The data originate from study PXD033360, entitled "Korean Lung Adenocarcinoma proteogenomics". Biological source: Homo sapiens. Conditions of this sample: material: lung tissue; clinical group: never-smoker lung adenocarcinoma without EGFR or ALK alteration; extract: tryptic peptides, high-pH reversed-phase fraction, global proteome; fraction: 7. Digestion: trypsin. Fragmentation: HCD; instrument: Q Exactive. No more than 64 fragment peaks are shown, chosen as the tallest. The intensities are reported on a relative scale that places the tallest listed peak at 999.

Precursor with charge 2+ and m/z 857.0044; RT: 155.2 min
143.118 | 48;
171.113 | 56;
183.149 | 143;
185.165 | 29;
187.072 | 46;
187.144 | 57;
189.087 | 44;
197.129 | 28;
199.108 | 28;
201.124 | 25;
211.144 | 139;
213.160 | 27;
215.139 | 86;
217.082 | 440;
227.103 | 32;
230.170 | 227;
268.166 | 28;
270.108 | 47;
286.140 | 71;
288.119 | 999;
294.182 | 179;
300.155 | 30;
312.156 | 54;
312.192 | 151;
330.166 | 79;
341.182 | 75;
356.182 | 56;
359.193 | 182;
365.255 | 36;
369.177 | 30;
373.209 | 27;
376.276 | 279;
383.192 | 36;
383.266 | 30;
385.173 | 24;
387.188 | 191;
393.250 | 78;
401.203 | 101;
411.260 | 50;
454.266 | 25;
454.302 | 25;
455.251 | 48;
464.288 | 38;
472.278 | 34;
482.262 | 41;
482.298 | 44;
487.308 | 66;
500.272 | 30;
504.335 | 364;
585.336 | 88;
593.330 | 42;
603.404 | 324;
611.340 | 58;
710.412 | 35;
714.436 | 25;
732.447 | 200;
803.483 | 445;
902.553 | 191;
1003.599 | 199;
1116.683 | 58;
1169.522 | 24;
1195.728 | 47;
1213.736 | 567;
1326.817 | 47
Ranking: {"TDAVLPLTVAEVQK(tmt)": "almost certain, 99%"}
PTMs: a TMT 6/10/11-plex tag on K14 | Elemental formula: C74[13C]4H134N17[15N]O24 | Monoisotopic mass: 1711.9923 Da | Precursor mass error: +1.1 ppm | Protein: Mesothelin (MSLN, Q13421) | Location: 536-549 | Taxon: Homo sapiens | Measured neutral mass: 1711.994 Da
Identified fragments: b3 (288.119), y9 (1213.736), y5 (803.483), b2 (217.082), y2 (504.335), y3 (603.404), y1 (376.276), intact tag (230.170), y4 (732.447), y7 (1003.599), b4 (387.188), y6 (902.553), a4 (359.193), int. PLT-H2O (294.182), int. PLT (312.192), int. LP-CO (183.149), int. LP (211.144), int. TVAE (401.203), int. LT (215.139), int. DAV (286.140), y2-NH3 (487.308), int. PLTVAE (611.340), y8 (1116.683), int. LT-CO (187.144), int. AV (171.113), int. PLTV (411.260), int. AV-CO (143.118), y9-H2O (1195.728), y10 (1326.817), b3-H2O (270.108), int. DA (187.072), int. PLTVA (482.298), a2 (189.087), b5-H2O (482.262), b7 (710.412), a5 (472.278), b5 (500.272), b4-H2O (369.177), int. VAE (300.155), int. VL-CO (185.165), int. LT-H2O (197.129), int. VL (213.160), y4-H2O (714.436), int. TV (201.124)